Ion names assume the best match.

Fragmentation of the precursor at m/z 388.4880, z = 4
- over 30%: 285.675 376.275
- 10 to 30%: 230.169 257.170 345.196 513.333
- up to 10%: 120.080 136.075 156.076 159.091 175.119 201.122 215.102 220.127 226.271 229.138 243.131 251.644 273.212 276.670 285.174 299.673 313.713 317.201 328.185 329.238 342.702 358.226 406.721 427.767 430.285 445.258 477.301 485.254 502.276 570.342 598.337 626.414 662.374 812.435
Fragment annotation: none
What it could be: unassigned
Observed mass: 1549.923 Da

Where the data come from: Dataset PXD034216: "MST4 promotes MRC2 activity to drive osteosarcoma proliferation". Organism of origin: Homo sapiens. Experimental condition: strain: SaOS-2; material: osteosarcoma cells; tmt mix: MST4 overexpression and empty vector control, three replicates each. Digestion: trypsin. Run on Orbitrap Fusion, fragmented with HCD.